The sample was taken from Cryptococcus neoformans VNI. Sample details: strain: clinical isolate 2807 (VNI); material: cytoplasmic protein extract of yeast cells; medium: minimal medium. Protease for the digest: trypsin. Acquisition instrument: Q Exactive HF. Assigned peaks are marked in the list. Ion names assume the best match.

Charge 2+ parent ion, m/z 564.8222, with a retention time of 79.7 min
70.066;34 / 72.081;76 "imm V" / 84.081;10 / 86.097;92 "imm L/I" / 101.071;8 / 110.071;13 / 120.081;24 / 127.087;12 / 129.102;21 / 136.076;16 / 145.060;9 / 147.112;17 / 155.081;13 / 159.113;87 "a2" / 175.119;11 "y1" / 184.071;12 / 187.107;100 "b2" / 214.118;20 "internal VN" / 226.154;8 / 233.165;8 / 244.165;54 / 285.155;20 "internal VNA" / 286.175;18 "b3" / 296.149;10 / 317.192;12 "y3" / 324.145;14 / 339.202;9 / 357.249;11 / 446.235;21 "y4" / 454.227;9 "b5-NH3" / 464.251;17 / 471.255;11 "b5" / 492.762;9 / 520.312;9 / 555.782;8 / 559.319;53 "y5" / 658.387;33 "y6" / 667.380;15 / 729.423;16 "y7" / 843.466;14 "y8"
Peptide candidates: {"SVVNAVLEAAR": "99%"}
PTMs: none | Molecular formula: C48H85N15O16 | Calculated monoisotopic mass: 1127.6299 Da | Precursor error: -0.0 ppm | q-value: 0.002 | Protein match: Fructose-bisphosphate aldolase (CNAG_06770, J9VI18) | Organism: Cryptococcus neoformans | Specificity: one end was not made by the enzyme | Order not shown by the fragments: S1-V2